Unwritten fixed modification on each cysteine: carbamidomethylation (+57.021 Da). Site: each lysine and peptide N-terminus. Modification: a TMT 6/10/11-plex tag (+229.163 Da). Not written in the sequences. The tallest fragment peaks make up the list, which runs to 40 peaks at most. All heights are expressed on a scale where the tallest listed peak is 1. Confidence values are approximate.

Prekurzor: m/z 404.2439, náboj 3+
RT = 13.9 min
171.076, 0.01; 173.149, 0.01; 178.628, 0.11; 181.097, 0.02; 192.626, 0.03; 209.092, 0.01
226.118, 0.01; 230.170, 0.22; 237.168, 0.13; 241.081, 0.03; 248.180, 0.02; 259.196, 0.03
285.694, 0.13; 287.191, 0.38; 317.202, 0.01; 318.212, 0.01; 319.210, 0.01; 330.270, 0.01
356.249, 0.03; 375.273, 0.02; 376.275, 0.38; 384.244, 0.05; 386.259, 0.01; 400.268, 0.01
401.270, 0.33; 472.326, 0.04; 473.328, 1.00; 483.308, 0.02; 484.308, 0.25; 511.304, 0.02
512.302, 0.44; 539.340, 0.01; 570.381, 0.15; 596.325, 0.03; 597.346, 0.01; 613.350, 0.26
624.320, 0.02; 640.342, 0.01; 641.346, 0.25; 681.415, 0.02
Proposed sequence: GPQEPPK
Estimated confidence: near certain, 99%
Modified residues: only the fixed ones; Elemental formula: C49[13C]8H93N11[15N]2O15; Theoretical neutral mass: 1209.7123 Da; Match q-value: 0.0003; Measured neutral mass: 1209.710 Da
Identified fragments:
473.328 → y2
512.302 → b3
376.275 → y1
287.191 → b1
613.350 → a4
484.308 → a3
641.346 → b4
230.170 → whole tag
570.381 → y3
237.168 → y2²⁺
285.694 → y3²⁺
384.244 → b2
356.249 → a2
259.196 → a1
624.320 → b4-NH3
681.415 → y4-H2O
226.118 → PQ internal

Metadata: The sample was taken from Arabidopsis thaliana. Experimental condition: material: seedling. Cleavage enzyme: trypsin. Spectra were recorded on Q Exactive using HCD fragmentation.